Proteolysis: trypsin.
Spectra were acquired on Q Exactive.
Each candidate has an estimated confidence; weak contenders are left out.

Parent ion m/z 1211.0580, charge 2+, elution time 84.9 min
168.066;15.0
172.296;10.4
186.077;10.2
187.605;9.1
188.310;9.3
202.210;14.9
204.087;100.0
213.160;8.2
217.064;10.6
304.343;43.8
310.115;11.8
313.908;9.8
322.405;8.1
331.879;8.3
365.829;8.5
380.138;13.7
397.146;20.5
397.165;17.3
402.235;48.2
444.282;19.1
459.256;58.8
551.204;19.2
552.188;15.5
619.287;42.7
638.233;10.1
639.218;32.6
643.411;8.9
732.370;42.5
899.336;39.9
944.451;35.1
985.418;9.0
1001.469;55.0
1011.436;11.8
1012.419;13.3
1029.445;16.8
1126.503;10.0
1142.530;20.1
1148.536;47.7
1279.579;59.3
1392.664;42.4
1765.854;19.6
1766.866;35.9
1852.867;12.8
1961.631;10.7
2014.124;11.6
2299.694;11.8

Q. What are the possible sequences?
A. QMHGDSPYLIMFGPDIC[+57.0215]GPGTK
Confidence: very strong
Could also be: none in contention

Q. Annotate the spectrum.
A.
y12 1279.579
y5 459.256
y10 1001.469
y4 402.235
y11 1148.536
y6 619.287
y7 732.370
y13 1392.664
b8-NH3 899.336
y16 M+1 1766.866
y9 944.451
b6-NH3 639.218
HGDS internal 397.146
b10 1142.530
y16 1765.854
b5-H2O 551.204
b3 397.165
b9 1029.445
b5-NH3 552.188
b3-NH3 380.138
b9-NH3 1012.419
HGD internal 310.115
b9-H2O 1011.436
b6-H2O 638.233

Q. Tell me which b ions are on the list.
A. b3, b9 and b10.